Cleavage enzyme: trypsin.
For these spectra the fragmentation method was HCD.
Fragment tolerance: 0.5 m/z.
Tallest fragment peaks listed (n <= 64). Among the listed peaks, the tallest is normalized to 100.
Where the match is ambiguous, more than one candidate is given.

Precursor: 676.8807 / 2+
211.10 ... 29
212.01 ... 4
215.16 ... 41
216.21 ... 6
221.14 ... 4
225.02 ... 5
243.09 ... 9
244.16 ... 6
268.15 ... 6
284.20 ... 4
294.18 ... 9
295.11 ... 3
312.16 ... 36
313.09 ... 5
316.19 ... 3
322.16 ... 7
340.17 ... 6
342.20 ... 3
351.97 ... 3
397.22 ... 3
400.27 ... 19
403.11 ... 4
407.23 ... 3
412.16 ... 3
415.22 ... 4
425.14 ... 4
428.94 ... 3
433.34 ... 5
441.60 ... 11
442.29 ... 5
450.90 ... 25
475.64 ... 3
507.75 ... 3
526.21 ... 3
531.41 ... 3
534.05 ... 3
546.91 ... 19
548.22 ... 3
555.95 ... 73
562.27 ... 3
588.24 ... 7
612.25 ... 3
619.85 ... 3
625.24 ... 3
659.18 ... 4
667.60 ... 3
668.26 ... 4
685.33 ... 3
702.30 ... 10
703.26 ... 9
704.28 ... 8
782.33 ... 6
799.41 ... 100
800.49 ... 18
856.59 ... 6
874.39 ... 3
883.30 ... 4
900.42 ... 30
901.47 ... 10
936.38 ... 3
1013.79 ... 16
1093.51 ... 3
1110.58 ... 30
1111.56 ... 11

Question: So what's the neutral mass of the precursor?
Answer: It comes to 1351.747 Da, via (m/z − 1.00728) × 2.

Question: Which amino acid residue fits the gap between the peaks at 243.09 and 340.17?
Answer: Gap: 97.08 | Match: proline (P) | Residue mass: 97.05

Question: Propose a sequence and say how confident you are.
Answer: ELPLTPNGKLDR - 99%

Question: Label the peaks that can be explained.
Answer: 799.41 [y7], 555.95 [y10++], 215.16 [a2], 312.16 [a3], 900.42 [y8], 1110.58 [y10], 450.90 [y8++], 546.91 [y10-H2O++], 400.27 [y7++], 800.49 [y7 M+1], 1111.56 [y10 M+1], 441.60 [y8-H2O++], 702.30 [y6], 901.47 [y8 M+1], 243.09 [b2], 588.24 [y5], 322.16 [b3-H2O], 340.17 [b3], 782.33 [y7-NH3], 225.02 [b2-H2O], 403.11 [y3], 425.14 [a4], 1093.51 [y10-NH3], 685.33 [y6-NH3], 531.41 [y4], 526.21 [a5]

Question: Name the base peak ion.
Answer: The m/z 799.41 peak is y7, meaning the last 7 residues (PNGKLDR), charge 1+.